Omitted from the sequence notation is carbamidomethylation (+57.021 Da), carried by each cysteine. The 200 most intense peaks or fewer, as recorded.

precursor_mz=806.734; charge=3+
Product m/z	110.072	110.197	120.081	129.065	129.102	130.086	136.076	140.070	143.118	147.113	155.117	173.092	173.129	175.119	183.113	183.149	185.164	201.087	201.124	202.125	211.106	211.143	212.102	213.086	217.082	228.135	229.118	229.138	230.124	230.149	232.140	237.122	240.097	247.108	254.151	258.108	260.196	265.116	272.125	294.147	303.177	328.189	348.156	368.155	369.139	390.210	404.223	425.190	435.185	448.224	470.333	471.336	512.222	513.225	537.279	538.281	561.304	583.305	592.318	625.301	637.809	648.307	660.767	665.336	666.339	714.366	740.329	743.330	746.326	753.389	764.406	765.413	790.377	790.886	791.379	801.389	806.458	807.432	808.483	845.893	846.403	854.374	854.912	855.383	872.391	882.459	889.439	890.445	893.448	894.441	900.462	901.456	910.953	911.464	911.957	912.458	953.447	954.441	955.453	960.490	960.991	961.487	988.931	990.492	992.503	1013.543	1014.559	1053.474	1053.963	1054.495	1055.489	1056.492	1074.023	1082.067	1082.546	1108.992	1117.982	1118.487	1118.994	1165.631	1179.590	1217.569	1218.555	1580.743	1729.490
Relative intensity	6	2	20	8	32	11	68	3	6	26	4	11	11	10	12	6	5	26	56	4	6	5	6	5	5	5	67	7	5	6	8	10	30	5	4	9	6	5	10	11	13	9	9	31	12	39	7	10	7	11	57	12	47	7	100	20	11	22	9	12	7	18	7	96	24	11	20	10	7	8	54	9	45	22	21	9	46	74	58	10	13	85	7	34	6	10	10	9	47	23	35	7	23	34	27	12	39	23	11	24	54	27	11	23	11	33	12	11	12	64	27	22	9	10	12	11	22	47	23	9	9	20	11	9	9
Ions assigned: y1+ = 147.113, y2+ = 294.147, y3+ = 425.190, y4+ = 512.222, y5+ = 625.301, y6+ = 740.329, y7+ = 854.374, y8+ = 953.447, y9+ = 1054.495, y10+ = 1217.569, b2+ = 229.118, b3+ = 328.189, b6+ = 714.366, b7+ = 801.389, b8+ = 900.462, b9+ = 1013.543, y1-H2O+ = 129.102, y1-NH3+ = 130.086, y2-CH4SO+ = 230.149, y4-CH4SO+ = 448.224, y5-CH4SO+ = 561.304, y7-CH4SO+ = 790.377, y8-CH4SO+ = 889.439, y9-CH4SO+ = 990.492, b2-H2O+ = 211.106, b8-H2O+ = 882.459, b11-H2O++ = 592.318, a2+ = 201.124, immonium Y = 136.076, a2+ M+1 = 202.125, b2+ M+1 = 230.124, y4+ M+1 = 513.225, y7-CH4SO+ M+1 = 791.379, y7+ M+1 = 855.383, y8-CH4SO+ M+1 = 890.445
Assignment: VEVEKESVLSTYTVNDLSMM[Oxidation]K (very likely, 90%); else VEVEKESVLSTYTVNDLSM[Oxidation]MK (long shot, 10%)
The peaks do not settle the modification site.
PTMs: oxidation on M20; Molecular formula: C103H172N24O38S2; Monoisotopic mass: 2417.1706 Da; Explained intensity: 35%; Bond coverage: 16 of 20; Observed mass: 2417.180 Da; Order not fixed by the main ion series: V1-E2, E4-E6, S10-T11

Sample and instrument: The biological source of the sample is Homo sapiens. Digestion of the proteins employed trypsin. Precursors were fragmented using HCD.